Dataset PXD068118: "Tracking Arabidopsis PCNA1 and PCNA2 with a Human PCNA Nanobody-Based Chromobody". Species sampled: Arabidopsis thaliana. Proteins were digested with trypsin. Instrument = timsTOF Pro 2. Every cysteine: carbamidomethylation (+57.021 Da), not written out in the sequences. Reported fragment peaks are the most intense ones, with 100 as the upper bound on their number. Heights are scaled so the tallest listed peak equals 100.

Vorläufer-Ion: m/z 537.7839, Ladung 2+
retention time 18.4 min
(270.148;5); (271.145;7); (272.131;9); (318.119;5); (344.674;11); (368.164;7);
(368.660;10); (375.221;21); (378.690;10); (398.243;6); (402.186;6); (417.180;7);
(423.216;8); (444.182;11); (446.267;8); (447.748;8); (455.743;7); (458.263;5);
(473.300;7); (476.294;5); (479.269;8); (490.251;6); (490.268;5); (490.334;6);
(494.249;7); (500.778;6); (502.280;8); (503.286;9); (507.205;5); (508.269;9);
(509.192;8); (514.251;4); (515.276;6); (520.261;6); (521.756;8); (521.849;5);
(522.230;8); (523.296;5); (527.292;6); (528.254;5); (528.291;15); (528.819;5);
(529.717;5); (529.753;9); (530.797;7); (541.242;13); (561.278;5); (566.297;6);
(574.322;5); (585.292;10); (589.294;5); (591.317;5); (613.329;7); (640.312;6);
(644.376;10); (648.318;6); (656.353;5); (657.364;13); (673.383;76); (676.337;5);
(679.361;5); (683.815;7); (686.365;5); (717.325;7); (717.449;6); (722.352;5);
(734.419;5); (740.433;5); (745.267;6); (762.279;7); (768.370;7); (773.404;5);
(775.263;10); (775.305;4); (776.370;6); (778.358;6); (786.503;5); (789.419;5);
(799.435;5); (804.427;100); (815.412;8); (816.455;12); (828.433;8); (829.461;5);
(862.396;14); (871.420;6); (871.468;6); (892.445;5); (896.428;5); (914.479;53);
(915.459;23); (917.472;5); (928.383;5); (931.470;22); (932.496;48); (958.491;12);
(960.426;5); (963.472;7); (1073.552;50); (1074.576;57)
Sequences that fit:
  AAQMGQIVEK - 90%
Share of listed intensity explained: 32%
Cleavages seen: 4 of 9
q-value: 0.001
Peak identities: b3 271.145; y3 375.221; internal-GQIV 398.243; b4 402.186; y6-NH3 656.353; y6 673.383; y7 804.427; y8-H2O 914.479; y8-NH3 915.459; y8 932.496